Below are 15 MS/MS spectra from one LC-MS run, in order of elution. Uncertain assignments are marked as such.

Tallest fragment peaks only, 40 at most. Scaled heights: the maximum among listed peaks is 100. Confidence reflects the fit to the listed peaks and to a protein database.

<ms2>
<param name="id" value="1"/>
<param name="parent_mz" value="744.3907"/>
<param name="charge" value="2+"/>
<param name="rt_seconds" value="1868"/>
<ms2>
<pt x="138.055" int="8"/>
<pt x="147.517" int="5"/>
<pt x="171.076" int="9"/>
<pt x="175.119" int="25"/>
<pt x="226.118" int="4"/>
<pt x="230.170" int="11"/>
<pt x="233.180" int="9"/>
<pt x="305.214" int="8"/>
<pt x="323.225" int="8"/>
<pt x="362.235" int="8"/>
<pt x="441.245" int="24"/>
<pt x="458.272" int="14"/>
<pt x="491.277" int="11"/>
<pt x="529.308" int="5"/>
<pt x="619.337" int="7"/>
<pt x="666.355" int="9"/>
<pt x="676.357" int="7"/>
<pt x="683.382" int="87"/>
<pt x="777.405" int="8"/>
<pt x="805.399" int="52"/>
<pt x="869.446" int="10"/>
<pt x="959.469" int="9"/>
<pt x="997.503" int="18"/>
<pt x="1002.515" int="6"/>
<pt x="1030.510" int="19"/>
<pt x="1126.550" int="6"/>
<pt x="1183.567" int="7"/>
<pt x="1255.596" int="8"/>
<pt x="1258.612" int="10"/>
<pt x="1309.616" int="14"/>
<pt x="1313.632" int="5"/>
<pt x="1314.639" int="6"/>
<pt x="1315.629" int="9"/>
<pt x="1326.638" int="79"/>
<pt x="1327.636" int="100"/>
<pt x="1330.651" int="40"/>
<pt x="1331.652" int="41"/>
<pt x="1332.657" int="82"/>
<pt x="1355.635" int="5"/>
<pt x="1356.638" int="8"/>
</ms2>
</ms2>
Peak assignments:
y1 175.12
y4 458.27
y5 529.31
y7 683.38
y9 869.45
y10 997.50
y11 1126.55
b1 362.24
b2 491.28
b3 619.34
b4 676.36
b5 805.40
b7 959.47
b8 1030.51
y4-NH3 441.25
y7-NH3 666.36
a5 777.41
a8 1002.52
internal PGA 226.12
whole tag 305.21
Matches:
  (tmtpro)-GEQGEPGAP(ox)GIR | 70%
Neutral mass: 1486.767 Da

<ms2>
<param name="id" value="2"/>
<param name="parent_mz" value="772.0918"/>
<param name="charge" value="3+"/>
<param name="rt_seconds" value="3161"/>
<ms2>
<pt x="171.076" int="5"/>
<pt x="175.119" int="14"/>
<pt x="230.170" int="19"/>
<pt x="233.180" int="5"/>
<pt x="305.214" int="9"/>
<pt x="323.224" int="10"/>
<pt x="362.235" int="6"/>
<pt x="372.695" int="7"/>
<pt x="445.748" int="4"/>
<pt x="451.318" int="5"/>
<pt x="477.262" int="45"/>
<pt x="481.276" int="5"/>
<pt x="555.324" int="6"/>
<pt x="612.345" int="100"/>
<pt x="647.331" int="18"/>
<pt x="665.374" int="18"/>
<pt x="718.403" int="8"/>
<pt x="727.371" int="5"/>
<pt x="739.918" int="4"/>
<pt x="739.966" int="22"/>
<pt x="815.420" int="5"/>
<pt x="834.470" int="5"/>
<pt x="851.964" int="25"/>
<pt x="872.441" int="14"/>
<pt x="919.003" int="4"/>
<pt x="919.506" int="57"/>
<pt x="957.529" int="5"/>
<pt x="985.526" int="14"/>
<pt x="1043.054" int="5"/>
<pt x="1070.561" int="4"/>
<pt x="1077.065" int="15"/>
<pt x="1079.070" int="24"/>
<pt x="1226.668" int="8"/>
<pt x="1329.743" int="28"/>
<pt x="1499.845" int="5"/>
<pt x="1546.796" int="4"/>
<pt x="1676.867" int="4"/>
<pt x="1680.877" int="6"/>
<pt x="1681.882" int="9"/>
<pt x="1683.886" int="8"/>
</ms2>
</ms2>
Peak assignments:
y1 175.12
y5 555.32
y6 612.35
y7 727.37
y10 1329.74
y10(2+) 665.37
y12 1499.85
y14(2+) 834.47
y16(2+) 919.51
b1 362.24
b2 477.26
b4 647.33
b6 815.42
b7 872.44
b8 985.53
b12(2+) 851.96
a8 957.53
internal P(ox)G 171.08
internal P(ox)GK(tmtpro)D 718.40
whole tag 305.21
Matches:
  (tmtpro)-GDP(ox)GPAGLP(ox)GK(tmtpro)DGPP(ox)GLR | 70%
Neutral mass: 2313.254 Da

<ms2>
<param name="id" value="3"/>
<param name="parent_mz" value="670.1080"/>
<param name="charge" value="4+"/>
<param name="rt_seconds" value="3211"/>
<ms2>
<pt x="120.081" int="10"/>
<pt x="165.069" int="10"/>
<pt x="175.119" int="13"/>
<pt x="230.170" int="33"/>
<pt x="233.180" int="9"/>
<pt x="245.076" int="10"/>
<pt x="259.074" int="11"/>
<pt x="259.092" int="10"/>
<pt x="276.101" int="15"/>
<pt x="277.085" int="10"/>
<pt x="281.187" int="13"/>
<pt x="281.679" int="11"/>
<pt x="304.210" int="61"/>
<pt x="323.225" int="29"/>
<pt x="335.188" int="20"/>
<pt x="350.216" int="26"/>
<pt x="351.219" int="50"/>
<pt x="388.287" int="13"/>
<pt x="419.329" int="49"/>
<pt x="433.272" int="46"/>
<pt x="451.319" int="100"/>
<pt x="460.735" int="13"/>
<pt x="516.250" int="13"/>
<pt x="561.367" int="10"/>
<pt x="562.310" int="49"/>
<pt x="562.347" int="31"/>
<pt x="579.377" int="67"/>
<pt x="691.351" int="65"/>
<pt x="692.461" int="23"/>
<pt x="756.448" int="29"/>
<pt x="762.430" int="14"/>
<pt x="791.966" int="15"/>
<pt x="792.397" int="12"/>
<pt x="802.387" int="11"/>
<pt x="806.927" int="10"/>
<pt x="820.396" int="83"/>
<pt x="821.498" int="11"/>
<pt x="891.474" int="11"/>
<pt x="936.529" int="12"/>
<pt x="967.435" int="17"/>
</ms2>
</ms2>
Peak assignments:
y1 451.32
y2 579.38
y3 692.46
y4 821.50
y5 936.53
y7(2+) 756.45
y8(2+) 791.97
b1 433.27
b2 562.31
b3 691.35
b4 820.40
b5 967.44
y2-H2O 561.37
y2-NH3 562.35
y2-NH3(2+) 281.68
b4-H2O 802.39
internal DE 245.08
internal EM(ox)-H2O 259.07
internal EE 259.09
internal M(ox)Q 276.10
internal EM(ox) 277.09
internal AK(tmtpro)E(me)D 762.43
Matches:
  (tmtpro)-QEEEM(ox)QAK(tmtpro)E(me)DELQK(tmtpro) | 85%
Error: -2.6 ppm; Explained intensity: 62%; Bond coverage: 12 of 13; Neutral mass: 2676.403 Da; Order taken from the database: K8-E9

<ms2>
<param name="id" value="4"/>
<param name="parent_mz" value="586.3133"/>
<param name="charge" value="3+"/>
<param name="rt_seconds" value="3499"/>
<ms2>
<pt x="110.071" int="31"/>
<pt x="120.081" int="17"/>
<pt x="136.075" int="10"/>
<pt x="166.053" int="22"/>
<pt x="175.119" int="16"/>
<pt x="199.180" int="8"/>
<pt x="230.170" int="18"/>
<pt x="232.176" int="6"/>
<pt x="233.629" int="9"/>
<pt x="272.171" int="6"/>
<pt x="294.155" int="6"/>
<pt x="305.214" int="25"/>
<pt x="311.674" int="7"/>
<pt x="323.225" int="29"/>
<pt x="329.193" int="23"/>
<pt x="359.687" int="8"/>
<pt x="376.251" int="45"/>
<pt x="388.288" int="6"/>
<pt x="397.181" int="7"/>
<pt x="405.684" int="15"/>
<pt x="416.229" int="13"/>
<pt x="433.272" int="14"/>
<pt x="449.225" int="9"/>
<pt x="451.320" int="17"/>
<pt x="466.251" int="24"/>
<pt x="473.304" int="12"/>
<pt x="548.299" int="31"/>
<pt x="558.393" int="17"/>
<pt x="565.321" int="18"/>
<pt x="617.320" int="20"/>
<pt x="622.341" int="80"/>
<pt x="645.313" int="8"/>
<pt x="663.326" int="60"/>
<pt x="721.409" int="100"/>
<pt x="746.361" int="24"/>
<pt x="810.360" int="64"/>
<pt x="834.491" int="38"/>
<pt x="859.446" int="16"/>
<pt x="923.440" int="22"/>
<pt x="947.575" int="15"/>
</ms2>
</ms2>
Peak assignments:
y1 175.12
y2 272.17
y3 329.19
y4 466.25
y4(2+) 233.63
y5 565.32
y6 622.34
y6(2+) 311.67
y7 721.41
y8 834.49
y9 947.58
b1 376.25
b2 433.27
b3 548.30
b4 663.33
b5 810.36
b6 923.44
y4-NH3 449.23
b4-H2O 645.31
b5-CH4SO 746.36
b6-CH4SO 859.45
internal GVH 294.16
imm H 110.07
whole tag 305.21
Matches:
  (tmtpro)-AGN(deam)N(deam)M(ox)LLVGVHGPR | 99%
Error: -4.6 ppm; Explained intensity: 76%; Bond coverage: 13 of 13; Neutral mass: 1755.918 Da; Order taken from the database: none

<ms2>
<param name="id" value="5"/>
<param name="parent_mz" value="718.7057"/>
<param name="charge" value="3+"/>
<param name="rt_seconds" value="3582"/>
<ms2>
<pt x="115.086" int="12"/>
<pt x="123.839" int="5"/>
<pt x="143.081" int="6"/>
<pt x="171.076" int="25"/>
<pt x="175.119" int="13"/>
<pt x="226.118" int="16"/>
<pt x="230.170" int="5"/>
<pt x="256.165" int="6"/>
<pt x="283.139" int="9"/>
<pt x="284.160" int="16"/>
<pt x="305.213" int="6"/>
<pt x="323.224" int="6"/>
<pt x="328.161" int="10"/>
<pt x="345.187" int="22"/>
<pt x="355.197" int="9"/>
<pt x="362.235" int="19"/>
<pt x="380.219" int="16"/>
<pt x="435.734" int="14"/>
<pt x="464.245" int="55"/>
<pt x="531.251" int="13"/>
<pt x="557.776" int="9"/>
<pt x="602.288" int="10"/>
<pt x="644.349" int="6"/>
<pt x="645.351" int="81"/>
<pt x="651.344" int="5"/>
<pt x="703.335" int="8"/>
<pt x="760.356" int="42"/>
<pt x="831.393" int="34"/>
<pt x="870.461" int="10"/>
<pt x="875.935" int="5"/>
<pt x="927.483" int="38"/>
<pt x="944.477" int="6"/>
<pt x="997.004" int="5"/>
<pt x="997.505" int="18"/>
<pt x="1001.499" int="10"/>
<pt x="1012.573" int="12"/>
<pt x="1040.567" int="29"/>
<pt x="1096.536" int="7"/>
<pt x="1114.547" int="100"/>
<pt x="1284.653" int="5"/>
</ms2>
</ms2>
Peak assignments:
y1 175.12
y3 345.19
y5 531.25
y6 602.29
y7 703.34
y8 760.36
y9 831.39
y10 944.48
y11 1001.50
y12 1114.55
y12(2+) 557.78
y14 1284.65
b1 362.24
b4 645.35
b6 870.46
b7 927.48
b8 1040.57
y3-NH3 328.16
y12-H2O 1096.54
a8 1012.57
internal P(ox)G-CO 143.08
internal P(ox)G 171.08
internal PQ 226.12
internal GPQ 283.14
internal GLP(ox) 284.16
internal P(ox)GLA 355.20
whole tag 305.21
Matches:
  (tmtpro)-GP(ox)P(ox)GPQGLP(ox)GLAGTAGEP(ox)GR | 75%
Neutral mass: 2153.095 Da

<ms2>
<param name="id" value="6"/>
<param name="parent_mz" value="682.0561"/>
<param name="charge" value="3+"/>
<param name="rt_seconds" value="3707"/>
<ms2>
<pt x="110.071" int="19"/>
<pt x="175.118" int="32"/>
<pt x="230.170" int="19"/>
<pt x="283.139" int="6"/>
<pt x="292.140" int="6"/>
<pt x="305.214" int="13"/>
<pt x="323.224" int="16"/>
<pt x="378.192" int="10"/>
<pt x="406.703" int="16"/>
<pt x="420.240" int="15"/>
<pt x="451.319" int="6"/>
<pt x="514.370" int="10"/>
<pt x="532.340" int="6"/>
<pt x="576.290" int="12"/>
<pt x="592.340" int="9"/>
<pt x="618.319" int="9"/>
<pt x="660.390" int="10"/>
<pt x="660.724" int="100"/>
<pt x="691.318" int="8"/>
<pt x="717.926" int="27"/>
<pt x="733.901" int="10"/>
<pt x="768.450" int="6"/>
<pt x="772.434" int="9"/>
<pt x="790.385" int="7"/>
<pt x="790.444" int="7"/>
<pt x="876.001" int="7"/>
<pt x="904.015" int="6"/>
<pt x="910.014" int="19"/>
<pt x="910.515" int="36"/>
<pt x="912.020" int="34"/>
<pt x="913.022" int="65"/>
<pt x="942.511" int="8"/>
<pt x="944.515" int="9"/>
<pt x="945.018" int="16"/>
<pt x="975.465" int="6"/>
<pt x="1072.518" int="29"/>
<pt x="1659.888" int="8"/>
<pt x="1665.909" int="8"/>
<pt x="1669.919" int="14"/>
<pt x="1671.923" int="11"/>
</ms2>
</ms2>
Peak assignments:
y1 175.12
y4 514.37
y9(2+) 717.93
y10(2+) 768.45
y11-NH3 1665.91
p-CH4SO(3+) 660.72
whole tag 305.21
Matches:
  (tmtpro)-GM(ox)TSEEK(tmtpro)E(me)ILIR | 15%
  (tmtpro)-GM(ox)TSE(me)EK(tmtpro)EILIR | 15%
  (tmtpro)-GM(ox)TSEE(me)K(tmtpro)EILIR | 15%
Positional isomers that this scan does not fully resolve.
Neutral mass: 2043.146 Da

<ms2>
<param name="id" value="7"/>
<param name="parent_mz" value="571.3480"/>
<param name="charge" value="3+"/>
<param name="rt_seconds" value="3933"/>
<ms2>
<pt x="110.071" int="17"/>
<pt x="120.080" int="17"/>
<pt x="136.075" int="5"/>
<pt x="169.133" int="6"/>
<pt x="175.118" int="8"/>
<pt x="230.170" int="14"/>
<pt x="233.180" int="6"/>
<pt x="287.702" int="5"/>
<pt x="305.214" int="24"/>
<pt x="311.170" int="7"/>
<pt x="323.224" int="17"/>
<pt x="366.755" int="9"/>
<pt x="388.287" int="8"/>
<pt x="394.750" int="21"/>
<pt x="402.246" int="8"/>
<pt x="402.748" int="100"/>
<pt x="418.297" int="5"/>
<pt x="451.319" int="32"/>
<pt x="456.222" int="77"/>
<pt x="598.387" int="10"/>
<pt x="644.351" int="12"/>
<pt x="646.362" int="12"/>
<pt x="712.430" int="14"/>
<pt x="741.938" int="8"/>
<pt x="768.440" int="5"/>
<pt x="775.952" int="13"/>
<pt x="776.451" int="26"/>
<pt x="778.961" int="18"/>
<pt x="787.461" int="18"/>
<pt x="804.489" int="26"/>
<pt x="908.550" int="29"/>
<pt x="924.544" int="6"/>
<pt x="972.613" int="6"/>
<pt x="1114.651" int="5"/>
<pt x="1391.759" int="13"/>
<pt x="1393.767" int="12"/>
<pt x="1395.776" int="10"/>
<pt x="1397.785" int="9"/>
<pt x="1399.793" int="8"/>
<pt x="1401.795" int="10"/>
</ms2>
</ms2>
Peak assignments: nothing assigned
Matches: none found
Neutral mass: 1711.022 Da

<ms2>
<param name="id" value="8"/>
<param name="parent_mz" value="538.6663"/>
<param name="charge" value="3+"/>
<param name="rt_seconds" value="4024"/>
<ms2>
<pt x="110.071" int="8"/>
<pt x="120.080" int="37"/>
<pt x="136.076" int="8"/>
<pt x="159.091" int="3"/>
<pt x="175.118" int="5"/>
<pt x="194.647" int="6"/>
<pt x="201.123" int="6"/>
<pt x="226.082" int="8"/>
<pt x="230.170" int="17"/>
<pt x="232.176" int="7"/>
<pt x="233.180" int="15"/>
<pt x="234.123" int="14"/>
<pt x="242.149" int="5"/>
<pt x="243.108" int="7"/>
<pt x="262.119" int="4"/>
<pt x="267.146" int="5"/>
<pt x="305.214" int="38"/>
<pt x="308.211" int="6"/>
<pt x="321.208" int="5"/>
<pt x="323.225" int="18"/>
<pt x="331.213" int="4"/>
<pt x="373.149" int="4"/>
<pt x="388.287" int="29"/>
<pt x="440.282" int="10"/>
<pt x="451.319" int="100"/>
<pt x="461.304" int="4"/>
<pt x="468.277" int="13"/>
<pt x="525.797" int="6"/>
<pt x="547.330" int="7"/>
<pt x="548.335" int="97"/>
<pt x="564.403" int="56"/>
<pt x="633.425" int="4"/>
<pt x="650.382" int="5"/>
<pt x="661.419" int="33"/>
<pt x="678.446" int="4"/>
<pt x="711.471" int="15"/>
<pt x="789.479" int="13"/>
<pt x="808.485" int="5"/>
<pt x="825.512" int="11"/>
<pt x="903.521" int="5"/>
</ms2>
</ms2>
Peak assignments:
y1 451.32
y2 564.40
y3 711.47
y4 825.51
b2 548.34
b3 661.42
b3(2+) 331.21
b4 789.48
b5 903.52
b6(2+) 525.80
y4-NH3 808.49
a3 633.43
internal NF-CO 234.12
internal LQ 242.15
internal QN 243.11
internal NF 262.12
imm F 120.08
whole tag 305.21
Matches:
  K(tmtpro)DLQNFLK(tmtpro) | 80%
  (tmtpro)-KDLQNFLK(tmtpro) | 10%
Positional isomers that this scan does not fully resolve.
Neutral mass: 1612.977 Da

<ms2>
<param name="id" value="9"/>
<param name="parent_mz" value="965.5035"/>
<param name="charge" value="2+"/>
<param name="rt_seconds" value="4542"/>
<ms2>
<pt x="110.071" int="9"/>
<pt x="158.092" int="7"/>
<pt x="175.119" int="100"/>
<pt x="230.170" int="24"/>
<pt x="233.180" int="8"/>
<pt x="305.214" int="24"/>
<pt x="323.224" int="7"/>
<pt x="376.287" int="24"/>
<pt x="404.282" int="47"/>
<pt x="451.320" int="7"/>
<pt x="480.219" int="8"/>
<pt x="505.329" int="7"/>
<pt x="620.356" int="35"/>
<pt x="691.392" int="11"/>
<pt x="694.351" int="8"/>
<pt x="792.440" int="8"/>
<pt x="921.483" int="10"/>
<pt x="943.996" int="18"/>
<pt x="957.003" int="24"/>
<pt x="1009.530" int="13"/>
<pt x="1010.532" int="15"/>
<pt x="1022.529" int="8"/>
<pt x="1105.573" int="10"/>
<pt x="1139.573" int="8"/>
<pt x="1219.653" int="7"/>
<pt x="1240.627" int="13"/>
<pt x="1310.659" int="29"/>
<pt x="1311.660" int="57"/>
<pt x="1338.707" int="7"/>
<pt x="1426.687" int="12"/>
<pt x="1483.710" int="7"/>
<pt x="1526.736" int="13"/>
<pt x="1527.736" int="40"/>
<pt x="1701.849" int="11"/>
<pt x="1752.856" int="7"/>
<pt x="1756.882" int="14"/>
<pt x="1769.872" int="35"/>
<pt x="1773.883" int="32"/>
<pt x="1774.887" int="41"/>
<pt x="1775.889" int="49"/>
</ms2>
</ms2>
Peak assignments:
y1 175.12
y3 480.22
y5 694.35
y8 1009.53
y11 1310.66
y13 1526.74
b1 404.28
b2 505.33
b3 620.36
b4 691.39
b5 792.44
b6 921.48
b7 1022.53
y1-NH3 158.09
b8-H2O 1105.57
a1 376.29
whole tag 305.21
y8 13C 1010.53
Matches:
  (tmtpro)-VTDATETTITISW(diox)R | 90%
Error: -4.7 ppm; Explained intensity: 46%; Bond coverage: 10 of 13; Neutral mass: 1928.992 Da; Order taken from the database: T8-I9, T10-I11, S12-W13

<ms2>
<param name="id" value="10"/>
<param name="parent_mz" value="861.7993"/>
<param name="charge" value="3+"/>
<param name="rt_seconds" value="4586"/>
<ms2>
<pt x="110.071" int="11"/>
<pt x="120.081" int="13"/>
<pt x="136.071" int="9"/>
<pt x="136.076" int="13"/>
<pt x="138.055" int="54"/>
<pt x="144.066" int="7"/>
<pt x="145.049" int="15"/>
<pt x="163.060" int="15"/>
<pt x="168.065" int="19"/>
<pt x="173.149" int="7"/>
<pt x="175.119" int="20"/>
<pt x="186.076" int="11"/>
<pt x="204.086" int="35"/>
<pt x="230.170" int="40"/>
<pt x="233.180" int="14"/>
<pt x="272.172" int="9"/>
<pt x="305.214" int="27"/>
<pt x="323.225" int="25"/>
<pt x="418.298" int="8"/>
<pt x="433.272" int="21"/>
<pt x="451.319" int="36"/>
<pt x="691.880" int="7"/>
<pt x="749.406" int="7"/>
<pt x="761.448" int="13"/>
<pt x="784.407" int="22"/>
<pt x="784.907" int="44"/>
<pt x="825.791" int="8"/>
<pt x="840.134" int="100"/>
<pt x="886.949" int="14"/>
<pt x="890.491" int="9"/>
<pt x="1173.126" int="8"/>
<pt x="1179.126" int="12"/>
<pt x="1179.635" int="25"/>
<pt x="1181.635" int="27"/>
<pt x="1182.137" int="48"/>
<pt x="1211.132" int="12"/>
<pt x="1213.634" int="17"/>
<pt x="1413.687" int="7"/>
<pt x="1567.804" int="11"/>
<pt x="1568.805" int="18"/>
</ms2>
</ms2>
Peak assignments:
y1 451.32
b1 433.27
b4 761.45
b5 890.49
p-CH4SO(3+) 840.13
imm F 120.08
whole tag 305.21
Matches:
  (tmtpro)-QQSLETAM(ox)SFVARNTFK(tmtpro) at M+1 | 75%
Neutral mass: 2582.376 Da (M+1 peak)

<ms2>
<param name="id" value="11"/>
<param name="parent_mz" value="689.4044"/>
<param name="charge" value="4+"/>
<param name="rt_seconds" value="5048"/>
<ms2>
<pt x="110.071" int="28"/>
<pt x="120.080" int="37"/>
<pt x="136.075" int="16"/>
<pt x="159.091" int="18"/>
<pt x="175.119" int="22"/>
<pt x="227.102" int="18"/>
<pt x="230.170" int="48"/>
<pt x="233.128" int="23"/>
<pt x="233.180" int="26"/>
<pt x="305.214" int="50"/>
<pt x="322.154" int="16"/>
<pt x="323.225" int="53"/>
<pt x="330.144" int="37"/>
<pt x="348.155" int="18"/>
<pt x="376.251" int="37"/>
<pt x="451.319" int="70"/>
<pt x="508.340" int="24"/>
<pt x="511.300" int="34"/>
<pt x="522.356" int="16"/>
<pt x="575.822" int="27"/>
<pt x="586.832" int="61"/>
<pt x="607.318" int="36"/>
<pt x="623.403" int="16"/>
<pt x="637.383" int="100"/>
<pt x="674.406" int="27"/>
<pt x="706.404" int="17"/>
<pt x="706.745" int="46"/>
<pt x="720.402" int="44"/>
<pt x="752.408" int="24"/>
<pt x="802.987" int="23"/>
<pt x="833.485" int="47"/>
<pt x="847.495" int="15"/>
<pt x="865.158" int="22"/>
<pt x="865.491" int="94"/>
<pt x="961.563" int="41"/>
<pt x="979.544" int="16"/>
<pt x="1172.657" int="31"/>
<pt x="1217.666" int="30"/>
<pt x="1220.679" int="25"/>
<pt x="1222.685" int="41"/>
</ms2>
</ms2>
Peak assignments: nothing assigned
Matches: unassigned
Neutral mass: 2753.588 Da

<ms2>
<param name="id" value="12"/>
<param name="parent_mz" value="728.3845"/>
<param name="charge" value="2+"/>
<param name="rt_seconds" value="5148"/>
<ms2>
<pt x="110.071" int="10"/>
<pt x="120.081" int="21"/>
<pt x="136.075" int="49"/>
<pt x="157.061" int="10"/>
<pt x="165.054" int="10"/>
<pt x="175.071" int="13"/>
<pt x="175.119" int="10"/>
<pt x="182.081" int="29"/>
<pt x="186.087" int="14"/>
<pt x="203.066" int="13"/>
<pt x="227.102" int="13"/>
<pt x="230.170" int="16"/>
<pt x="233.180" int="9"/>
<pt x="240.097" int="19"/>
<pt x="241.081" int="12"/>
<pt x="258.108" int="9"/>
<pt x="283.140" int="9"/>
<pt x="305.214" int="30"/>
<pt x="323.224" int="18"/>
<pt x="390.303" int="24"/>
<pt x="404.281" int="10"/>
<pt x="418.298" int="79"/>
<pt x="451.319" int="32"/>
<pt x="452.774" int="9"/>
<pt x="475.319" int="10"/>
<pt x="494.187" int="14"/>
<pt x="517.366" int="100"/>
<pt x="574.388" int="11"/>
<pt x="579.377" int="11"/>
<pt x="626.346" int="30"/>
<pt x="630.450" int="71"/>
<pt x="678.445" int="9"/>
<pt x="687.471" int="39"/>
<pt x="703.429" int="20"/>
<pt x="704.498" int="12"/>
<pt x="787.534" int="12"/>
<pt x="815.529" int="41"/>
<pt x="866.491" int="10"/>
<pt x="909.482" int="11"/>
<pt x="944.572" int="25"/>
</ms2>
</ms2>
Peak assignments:
y1 182.08
b1 418.30
b2 517.37
b3 630.45
b4 687.47
b5 815.53
b6 944.57
y4-H2O 494.19
a1 390.30
a5 787.53
internal DS-CO 175.07
internal GQ 186.09
internal DS 203.07
internal QE-H2O 240.10
internal QE 258.11
imm Y 136.08
whole tag 305.21
Matches:
  (tmtpro)-IVLGQEQDSY | 99%
Error: -2.3 ppm; Explained intensity: 65%; Bond coverage: 7 of 9; Neutral mass: 1454.754 Da; Order taken from the database: Q7-S9

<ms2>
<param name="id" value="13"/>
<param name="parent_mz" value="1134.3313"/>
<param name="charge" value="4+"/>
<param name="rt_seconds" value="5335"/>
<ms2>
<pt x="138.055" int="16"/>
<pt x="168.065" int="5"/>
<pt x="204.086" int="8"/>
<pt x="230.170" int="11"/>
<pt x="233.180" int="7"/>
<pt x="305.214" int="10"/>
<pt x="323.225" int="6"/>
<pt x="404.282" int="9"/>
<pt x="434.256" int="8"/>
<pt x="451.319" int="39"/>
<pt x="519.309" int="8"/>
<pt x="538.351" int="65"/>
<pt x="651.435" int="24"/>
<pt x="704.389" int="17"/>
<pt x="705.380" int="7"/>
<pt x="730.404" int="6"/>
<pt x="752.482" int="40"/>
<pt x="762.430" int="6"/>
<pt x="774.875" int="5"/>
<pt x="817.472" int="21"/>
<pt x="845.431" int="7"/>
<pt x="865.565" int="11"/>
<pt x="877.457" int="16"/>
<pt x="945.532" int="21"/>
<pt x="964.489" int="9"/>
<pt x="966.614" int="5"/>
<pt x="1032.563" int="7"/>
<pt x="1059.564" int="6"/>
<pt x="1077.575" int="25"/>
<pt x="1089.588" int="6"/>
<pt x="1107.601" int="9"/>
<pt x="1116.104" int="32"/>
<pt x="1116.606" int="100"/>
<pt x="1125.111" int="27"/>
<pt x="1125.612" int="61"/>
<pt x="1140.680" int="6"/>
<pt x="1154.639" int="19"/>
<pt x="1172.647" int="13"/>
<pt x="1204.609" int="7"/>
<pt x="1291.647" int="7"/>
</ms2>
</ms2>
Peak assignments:
y1 451.32
y2 538.35
y3 651.44
y4 752.48
y5 865.57
y6 966.61
y8 1140.68
b1 404.28
b2 519.31
b4 704.39
b5 817.47
b6 945.53
b7 1032.56
b8 1089.59
b9 1204.61
b10 1291.65
y16-H2O(2+) 1154.64
whole tag 305.21
Matches:
  (tmtpro)-VDNALQSGN(deam)SQESVTEQDSK(tmtpro)DSTYSLSSTLTLSK(tmtpro) at M+1 | 85%
Explained intensity: 45%; Bond coverage: 16 of 33; Neutral mass: 4533.296 Da (M+1 peak); Order taken from the database: N3-A4, Q11-L26

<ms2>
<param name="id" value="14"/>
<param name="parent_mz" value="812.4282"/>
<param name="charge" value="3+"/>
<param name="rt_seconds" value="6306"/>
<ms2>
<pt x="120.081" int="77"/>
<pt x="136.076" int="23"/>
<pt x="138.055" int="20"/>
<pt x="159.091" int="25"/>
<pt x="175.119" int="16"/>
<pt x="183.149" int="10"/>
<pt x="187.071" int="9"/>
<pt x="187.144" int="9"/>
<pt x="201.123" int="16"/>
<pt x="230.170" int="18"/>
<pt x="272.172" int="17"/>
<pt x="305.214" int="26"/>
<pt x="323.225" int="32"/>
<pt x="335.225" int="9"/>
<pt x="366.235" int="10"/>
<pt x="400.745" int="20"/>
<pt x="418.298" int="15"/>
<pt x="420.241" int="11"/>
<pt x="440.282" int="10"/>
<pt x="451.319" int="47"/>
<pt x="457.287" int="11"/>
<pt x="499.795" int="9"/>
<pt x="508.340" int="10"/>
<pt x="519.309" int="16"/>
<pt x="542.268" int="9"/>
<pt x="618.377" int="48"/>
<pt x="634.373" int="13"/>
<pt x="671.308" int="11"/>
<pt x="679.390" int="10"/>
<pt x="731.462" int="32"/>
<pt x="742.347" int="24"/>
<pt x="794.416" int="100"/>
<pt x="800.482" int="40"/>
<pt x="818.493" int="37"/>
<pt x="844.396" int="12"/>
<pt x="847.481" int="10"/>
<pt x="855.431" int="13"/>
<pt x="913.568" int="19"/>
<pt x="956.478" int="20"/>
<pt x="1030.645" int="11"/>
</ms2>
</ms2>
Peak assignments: nothing assigned
Matches: no confident match
Neutral mass: 2434.263 Da

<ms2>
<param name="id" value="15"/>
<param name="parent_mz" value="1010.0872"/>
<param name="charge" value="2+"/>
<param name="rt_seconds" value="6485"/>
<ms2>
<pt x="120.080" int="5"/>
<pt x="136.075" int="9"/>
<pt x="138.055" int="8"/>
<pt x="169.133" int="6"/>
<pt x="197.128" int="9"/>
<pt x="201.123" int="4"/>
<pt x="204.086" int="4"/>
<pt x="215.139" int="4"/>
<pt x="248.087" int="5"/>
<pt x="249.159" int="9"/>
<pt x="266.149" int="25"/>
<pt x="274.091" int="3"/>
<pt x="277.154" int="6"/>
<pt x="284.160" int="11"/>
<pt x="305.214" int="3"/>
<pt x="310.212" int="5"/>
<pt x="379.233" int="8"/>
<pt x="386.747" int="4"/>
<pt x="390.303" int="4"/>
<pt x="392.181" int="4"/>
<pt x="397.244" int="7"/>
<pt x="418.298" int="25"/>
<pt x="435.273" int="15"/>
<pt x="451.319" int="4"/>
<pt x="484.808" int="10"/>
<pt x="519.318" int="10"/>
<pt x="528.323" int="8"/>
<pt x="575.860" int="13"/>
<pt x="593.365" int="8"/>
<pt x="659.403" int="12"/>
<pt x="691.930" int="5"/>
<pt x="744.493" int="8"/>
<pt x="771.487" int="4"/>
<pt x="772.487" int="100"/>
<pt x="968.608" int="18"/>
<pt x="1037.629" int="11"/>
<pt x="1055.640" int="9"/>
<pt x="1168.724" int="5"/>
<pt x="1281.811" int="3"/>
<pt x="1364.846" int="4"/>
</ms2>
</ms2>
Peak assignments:
y2 248.09
b1 418.30
b4 659.40
b5 772.49
b7 968.61
b8 1055.64
b9 1168.72
b10 1281.81
b8-H2O 1037.63
b11-H2O 1364.85
a1 390.30
a5 744.49
internal PV-CO 169.13
internal PV 197.13
internal SL 201.12
internal LT 215.14
internal LY-CO 249.16
internal PVS-H2O 266.15
internal LY 277.15
internal PVS 284.16
internal LPV 310.21
internal YLD 392.18
internal LPVS 397.24
imm Y 136.08
whole tag 305.21
Matches:
  (tmtpro)-LPSGLPVSLLTLYLDN | 99%
Error: -1.3 ppm; Explained intensity: 74%; Bond coverage: 8 of 15; Neutral mass: 2018.160 Da; Order taken from the database: P2-G4, P6-V7, T11-L14, D15-N16

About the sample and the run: Sample from Homo sapiens. Protease for the digest: trypsin. Fragmentation was carried out by HCD, with Orbitrap Exploris 480 as the instrument.